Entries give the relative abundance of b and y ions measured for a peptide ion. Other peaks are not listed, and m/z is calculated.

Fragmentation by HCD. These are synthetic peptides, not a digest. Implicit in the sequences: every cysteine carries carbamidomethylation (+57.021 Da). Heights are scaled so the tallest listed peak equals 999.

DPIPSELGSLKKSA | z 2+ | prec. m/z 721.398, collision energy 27
213.09 270 b2
305.18 60 y3
326.17 350 b3
423.22 20 b4
433.28 40 y4
546.36 20 y5
558.82 959 y11²⁺
615.36 130 y12²⁺
633.36 40 b12²⁺
639.30 10 b6
663.89 470 y13²⁺
676.87 60 b13²⁺
690.41 80 y7
752.38 20 b7
803.50 60 y8
932.54 20 y9
1009.52 10 b10
1019.57 70 y10
1116.63 999 y11
1137.61 10 b11
1229.71 20 y12

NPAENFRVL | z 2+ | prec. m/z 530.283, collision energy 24
132.10 60 y1
212.10 260 b2
231.17 70 y2
283.14 130 b3
387.27 100 y3
389.22 10 y6²⁺
412.18 120 b4
415.20 70 b7²⁺
424.73 50 y7²⁺
464.74 180 b8²⁺
473.26 999 y8²⁺
526.23 40 b5
534.34 180 y4
648.38 350 y5
673.29 10 b6
777.43 470 y6
829.40 40 b7
848.46 330 y7
945.52 30 y8

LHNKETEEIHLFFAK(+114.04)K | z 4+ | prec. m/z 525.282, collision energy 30
147.11 160 y1
251.15 519 b2
311.67 140 b5²⁺
362.19 60 b6²⁺
365.19 60 b3
377.72 80 y5²⁺
389.25 190 y2
411.21 300 b10³⁺
434.26 50 y6²⁺
448.90 130 b11³⁺
460.29 350 y3
491.24 230 b8²⁺
492.93 50 y11³⁺
497.92 80 b12³⁺
502.79 210 y7²⁺
547.78 120 b9²⁺
559.33 150 y8²⁺
578.65 50 y13³⁺
607.36 749 y4
616.31 999 b10²⁺
616.66 320 y14³⁺
622.33 70 b5
623.85 110 y9²⁺
662.35 589 y15³⁺
672.85 290 b11²⁺
688.37 160 y10²⁺
723.38 70 b6
738.90 310 y11²⁺
746.38 100 b12²⁺
754.42 679 y5
803.42 170 y12²⁺
867.51 290 y6
981.46 170 b8
1004.57 50 y7
1094.55 140 b9

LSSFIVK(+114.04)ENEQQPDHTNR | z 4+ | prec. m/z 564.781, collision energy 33
175.12 70 y1
201.12 220 b2
264.14 60 y4²⁺
288.16 20 b3
289.16 60 y2
370.18 230 y6²⁺
390.21 160 y3
435.22 130 b4
498.24 40 y8²⁺
527.27 310 y4
537.25 90 y12³⁺
548.31 40 b5
562.76 70 y9²⁺
570.27 160 y13³⁺
607.97 70 y14³⁺
619.78 130 y10²⁺
642.30 70 y5
656.99 30 y15³⁺
684.30 240 y11²⁺
686.00 20 y16³⁺
739.35 999 y6
805.37 460 y12²⁺
854.90 370 y13²⁺
867.41 160 y7
911.45 150 y14²⁺
984.98 20 y15²⁺
995.47 70 y8
1124.51 40 y9
1238.55 40 y10
1367.59 50 y11

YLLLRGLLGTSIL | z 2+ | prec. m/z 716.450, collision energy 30
132.10 190 y1
245.19 460 y2
277.15 599 b2
390.24 130 b3
471.81 70 b8²⁺
500.32 50 b9²⁺
550.84 50 b10²⁺
659.42 120 b5
716.46 270 y7
829.53 430 b7
929.58 120 y9
942.61 769 b8
999.63 290 b9
1042.66 170 y10
1100.68 310 b10
1155.75 270 y11
1187.71 999 b11
1300.80 110 b12

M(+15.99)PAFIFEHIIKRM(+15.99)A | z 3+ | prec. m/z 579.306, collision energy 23
245.10 723 b2
316.13 448 b3
317.69 17 y5²⁺
374.23 103 y6²⁺
393.19 69 y3
442.76 327 y7²⁺
463.20 138 b4
495.23 310 b8²⁺
507.28 69 y8²⁺
521.29 138 y4
580.82 999 y9²⁺
608.32 34 b10²⁺
634.37 379 y5
637.36 482 y10²⁺
710.89 879 y11²⁺
746.41 620 y12²⁺
794.94 465 y13²⁺
852.40 69 b7
989.45 34 b8

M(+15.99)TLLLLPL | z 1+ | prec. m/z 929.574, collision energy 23
229.15 70 y2
249.09 30 b2
342.24 30 y3
362.17 60 b3
475.26 210 b4
568.41 10 y5
588.34 619 b5
701.43 999 b6
798.48 210 b7

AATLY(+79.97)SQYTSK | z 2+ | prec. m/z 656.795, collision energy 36
143.08 260 b2
147.11 150 y1
234.14 290 y2
244.13 290 b3
335.19 360 y3
498.26 360 y4
535.23 160 y8²⁺
585.76 30 y9²⁺
626.31 100 y5
713.35 529 y6
956.38 999 y7
1069.46 270 y8
1170.51 80 y9

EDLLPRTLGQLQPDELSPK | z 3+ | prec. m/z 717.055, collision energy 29
244.17 110 y2
245.08 220 b2
331.20 100 y3
358.16 310 b3
393.21 190 y7²⁺
471.24 40 b4
562.31 100 b10²⁺
573.32 50 y5
618.85 20 b11²⁺
785.40 999 y7
839.96 689 y15²⁺
896.50 180 y16²⁺
913.46 100 y8
953.04 100 y17²⁺
1026.55 40 y9
1123.61 150 b10
1236.69 100 b11
1364.75 30 b12

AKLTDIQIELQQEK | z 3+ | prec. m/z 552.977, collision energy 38
147.11 250 y1
200.14 300 b2
265.15 10 b5²⁺
276.16 150 y2
313.22 150 b3
321.69 30 b6²⁺
404.21 330 y3
414.27 120 b4
442.27 30 b8²⁺
529.30 999 b5
532.27 300 y4
622.33 40 y10²⁺
642.38 400 b6
645.36 779 y5
770.44 320 b7
774.40 669 y6
883.52 60 b8
887.48 420 y7
1012.57 30 b9
1015.54 20 y8

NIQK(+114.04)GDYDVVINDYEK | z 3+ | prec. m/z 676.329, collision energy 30
147.11 60 y1
228.13 230 b2
276.16 70 y2
356.19 80 b3
391.19 30 y6²⁺
439.22 150 y3
440.72 40 y7²⁺
524.74 70 b8²⁺
554.25 140 y4
574.27 50 b9²⁺
598.33 60 b4
655.35 10 b5
668.29 579 y5
770.38 60 b6
781.37 999 y6
836.40 50 y13²⁺
876.42 20 b14²⁺
880.44 739 y7
900.43 30 y14²⁺
933.44 30 b7
979.51 170 y8
1048.47 230 b8
1094.54 100 y9
1147.54 150 b9
1246.61 40 b10
1257.60 30 y10
1429.65 40 y12

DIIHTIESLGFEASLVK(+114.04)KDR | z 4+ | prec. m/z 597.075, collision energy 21
229.12 50 b2
411.72 40 b7²⁺
436.24 30 y10³⁺
455.24 130 b8²⁺
480.29 40 y7²⁺
492.94 20 y12³⁺
511.78 40 b9²⁺
515.80 90 y8²⁺
521.95 40 y13³⁺
540.29 50 b10²⁺
580.33 170 y9²⁺
653.86 240 y10²⁺
682.37 999 y11²⁺
693.39 40 b6
719.73 240 y18³⁺
738.91 90 y12²⁺
782.43 160 y13²⁺
822.44 80 b7
846.95 80 y14²⁺
909.47 200 b8
954.02 20 y16²⁺
1022.55 30 b9
1079.57 50 b10

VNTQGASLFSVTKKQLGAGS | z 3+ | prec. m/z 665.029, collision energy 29
106.05 30 y1
163.07 50 y2
214.12 809 b2
234.11 20 y3
291.13 40 y4
315.17 260 b3
404.21 80 y5
443.22 30 b4
445.26 30 y9²⁺
494.79 20 y10²⁺
500.25 20 b5
532.27 50 y6
538.31 60 y11²⁺
611.84 120 y12²⁺
660.37 120 y7
668.39 80 y13²⁺
711.90 180 y14²⁺
731.41 20 b14²⁺
747.42 140 y15²⁺
775.93 999 y16²⁺
788.46 70 y8
839.96 300 y17²⁺
889.51 150 y9
890.48 639 y18²⁺
947.51 150 y19²⁺
988.58 50 y10
1075.61 120 y11
1222.68 90 y12
1335.76 20 y13
1422.80 20 y14
1550.85 20 y16

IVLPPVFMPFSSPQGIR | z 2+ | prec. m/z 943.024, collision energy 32
175.12 20 y1
213.16 180 b2
326.24 30 b3
423.30 10 b4
494.76 20 y9²⁺
570.34 30 y5
657.37 20 y6
731.88 40 y13²⁺
744.40 20 y7
766.49 10 b7
780.41 999 y14²⁺
891.47 20 y8
988.52 380 y9
1119.56 150 y10
1266.63 110 y11
1365.70 20 y12
1462.75 80 y13
1559.80 60 y14